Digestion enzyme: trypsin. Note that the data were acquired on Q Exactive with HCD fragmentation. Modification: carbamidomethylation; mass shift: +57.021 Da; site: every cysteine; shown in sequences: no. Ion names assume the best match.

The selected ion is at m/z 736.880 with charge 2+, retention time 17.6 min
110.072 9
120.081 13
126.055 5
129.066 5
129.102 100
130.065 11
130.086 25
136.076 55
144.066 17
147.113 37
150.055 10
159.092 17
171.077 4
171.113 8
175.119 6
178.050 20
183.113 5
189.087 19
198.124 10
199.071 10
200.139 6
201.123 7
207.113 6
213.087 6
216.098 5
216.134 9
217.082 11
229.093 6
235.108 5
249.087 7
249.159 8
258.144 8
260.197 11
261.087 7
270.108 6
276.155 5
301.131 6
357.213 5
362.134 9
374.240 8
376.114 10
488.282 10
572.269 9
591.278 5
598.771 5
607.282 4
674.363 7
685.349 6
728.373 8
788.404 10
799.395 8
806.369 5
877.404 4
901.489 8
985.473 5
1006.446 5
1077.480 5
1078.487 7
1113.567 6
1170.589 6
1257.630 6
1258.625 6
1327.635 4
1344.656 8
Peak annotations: y1-H2O (129.102), y1-NH3 (130.086), y1 (147.113), imm(W) (159.092), b2-H2O (198.124), b2 (216.134), y2 (260.197), int(GPD) (270.108), y3-NH3 (357.213), y3 (374.240), y4 (488.282), b6 (572.269), b11-NH3++ (598.771), b11++ (607.282), y5 (674.363), b7 (685.349), y6 (788.404), b8 (799.395), y7 (901.489), b9 (985.473), y9 (1113.567), y10 (1170.589), y11 (1257.630), y11 isotope (1258.625), y12-NH3 (1327.635), y12 (1344.656)
Best hit: KSSGPDLNWNNLK
How sure: near certain, 99%
PTMs: none
Elemental formula: C64H101N19O21
Calculated monoisotopic mass: 1471.7419 Da
Matched intensity: 49%
Backbone bonds with an ion: 11 of 12
Order not fixed by the main ion series: P5-D6